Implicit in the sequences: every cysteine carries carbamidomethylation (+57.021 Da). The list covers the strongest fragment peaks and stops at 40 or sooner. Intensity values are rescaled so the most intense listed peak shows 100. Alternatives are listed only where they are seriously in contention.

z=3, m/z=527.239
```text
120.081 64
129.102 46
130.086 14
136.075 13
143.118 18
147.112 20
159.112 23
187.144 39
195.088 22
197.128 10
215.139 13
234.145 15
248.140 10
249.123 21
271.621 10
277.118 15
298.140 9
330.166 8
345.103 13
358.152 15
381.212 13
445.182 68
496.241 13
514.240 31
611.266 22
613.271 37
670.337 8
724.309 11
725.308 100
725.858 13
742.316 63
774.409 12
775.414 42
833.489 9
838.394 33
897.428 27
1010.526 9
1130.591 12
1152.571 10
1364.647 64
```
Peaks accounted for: y1 = 147.112, y2 = 234.145, y3 = 381.212, y4 = 496.241, y5 = 611.266, y6 = 725.308, y7 = 838.394, b2 = 195.088, b3 = 358.152, b4 = 445.182, b5(2+) = 271.621, b6 = 613.271, b7 = 742.316, y1-H2O = 129.102, y1-NH3 = 130.086, b7-H2O = 724.309, internal PAE = 298.140, internal NDD = 345.103, Imm-F = 120.081, Imm-Y = 136.075
Putative IDs:
#1 GHYSPAEINDDFSK, 99%
Molecular formula: C69H98N18O25
Matched intensity: 60%
Bond coverage: 12 of 13
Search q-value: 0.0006

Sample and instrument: Source species: Flavobacterium johnsoniae. The sample: strain: CJ1827 (streptomycin-resistant derivative of ATCC 17061); material: cell lysate; medium: Casitone Yeast Extract (CYE); extract: anti-GFP co-immunoprecipitation after DSSO cross-linking. Enzymatic digestion was performed using trypsin. Acquisition was done on Q Exactive Plus. Processing: isotope clusters collapsed and converted to charge 1; other peaks left as measured.